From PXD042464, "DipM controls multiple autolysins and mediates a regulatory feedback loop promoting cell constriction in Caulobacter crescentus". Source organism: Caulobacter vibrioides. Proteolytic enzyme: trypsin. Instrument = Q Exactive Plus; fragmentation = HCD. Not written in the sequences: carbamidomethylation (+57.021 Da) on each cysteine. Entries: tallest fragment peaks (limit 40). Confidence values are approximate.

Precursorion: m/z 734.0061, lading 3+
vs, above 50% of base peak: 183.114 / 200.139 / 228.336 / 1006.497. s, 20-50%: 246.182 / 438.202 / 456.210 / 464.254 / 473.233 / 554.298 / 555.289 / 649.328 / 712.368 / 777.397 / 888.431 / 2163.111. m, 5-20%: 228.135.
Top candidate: QVSSAVASMDSMTQQNASMVK (90%)
Modified residues: none
Molecular formula: C87H150N26O34S3
Bond coverage: 7 of 20
From protein: Methyl-accepting chemotaxis protein (CCNA_03247, A0A0H3CEE6)
Position in protein: 545-565
Protein's organism: Caulobacter vibrioides
Precursor neutral mass: 2198.996 Da
Stretches of unproven order: Q1-V2, S3-A5, V6-M12, T13-Q14, N16-A17, S18-M19, V20-K21
Fragment assignments: 200.139: a2 | 228.135: b2 | 246.182: y2 | 456.210: b5-NH3 | 464.254: y4 | 473.233: b5 | 554.298: b6-H2O | 649.328: y6 | 712.368: b8-H2O | 777.397: y7 | 888.431: y8-NH3 | 1006.497: y9